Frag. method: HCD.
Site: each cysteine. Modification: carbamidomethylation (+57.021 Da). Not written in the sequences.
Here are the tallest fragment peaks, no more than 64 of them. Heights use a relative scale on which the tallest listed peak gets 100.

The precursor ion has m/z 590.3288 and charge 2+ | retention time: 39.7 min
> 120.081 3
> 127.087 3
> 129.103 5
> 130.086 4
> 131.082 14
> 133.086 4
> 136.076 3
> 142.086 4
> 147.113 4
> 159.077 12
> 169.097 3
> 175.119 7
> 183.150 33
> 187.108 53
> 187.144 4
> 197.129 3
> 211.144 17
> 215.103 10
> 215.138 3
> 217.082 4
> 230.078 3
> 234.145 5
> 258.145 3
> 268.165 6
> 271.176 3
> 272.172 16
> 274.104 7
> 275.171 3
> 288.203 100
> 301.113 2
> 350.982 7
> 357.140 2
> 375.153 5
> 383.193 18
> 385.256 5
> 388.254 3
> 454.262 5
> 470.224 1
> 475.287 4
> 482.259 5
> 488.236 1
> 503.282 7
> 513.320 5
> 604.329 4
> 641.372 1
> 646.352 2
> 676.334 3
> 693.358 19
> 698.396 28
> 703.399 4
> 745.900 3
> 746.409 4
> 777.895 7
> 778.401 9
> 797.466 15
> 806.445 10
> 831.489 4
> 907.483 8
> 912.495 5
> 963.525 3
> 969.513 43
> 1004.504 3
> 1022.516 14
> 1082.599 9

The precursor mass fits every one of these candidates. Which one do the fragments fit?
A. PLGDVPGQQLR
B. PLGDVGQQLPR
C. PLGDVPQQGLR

Selected: B, PLGDVGQQLPR. Matched b and y ions stand at 11 for A, 14 for B and 11 for C.

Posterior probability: 99%
Labelled peaks: {"y(1)": 175.119, "y(2)": 272.172, "y(3)": 385.256, "y(4)": 513.320, "y(5)": 641.372, "y(6)": 698.396, "y(7)": 797.466, "y(8)": 912.495, "y(9)": 969.513, "y(10)": 1082.599, "b(2)": 211.144, "b(3)": 268.165, "b(4)": 383.193, "b(5)": 482.259, "a(2)": 183.150}